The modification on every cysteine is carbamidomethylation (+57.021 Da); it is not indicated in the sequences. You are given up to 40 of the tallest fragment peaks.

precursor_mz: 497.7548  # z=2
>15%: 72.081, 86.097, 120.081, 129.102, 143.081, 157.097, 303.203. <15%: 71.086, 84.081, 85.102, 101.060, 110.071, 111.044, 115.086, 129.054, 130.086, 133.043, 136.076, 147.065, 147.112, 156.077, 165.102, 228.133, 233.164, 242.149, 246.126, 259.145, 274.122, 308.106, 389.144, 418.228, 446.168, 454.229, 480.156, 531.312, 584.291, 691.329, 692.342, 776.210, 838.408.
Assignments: 147.112 (y1 +K), 303.203 (y3 +GV), 418.228 (y4 +D), 531.312 (y5 +L), 838.408 (y7 +FC), 157.097 (b1 +[Carbamyl]-I), 130.086 (y1-NH3), 129.102 (a1), 246.126 (internal-CL-CO), 274.122 (internal-CL), 308.106 (internal-FC), 446.168 (internal-CLDG), 72.081 (immonium V), 84.081 (immonium K-NH3), 86.097 (immonium L/I), 120.081 (immonium F), 133.043 (immonium C(cam))
Peptide candidates:
1. [Carbamyl]-IFCLDGVK (0.99)
Modified residues: carbamylation on the N-terminus
Formula: C44H71N11O13S
Protein's organism: Homo sapiens
Observed mass: 993.495 Da
Order not fixed by the main ion series: F2-C3, G6-V7

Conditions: The sample analysed here came from Homo sapiens. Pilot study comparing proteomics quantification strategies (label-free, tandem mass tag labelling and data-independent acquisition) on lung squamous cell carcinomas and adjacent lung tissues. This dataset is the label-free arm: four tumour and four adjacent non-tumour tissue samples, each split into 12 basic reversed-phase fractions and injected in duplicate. Sample conditions: material: lung tissue; clinical group: lung squamous cell carcinoma tumor; method: label-free LC-MS/MS, Q Exactive, basic reversed-phase fractionation; fraction: bRPLC fraction 12. The proteins underwent trypsin digestion. Tandem mass spectra were obtained by HCD.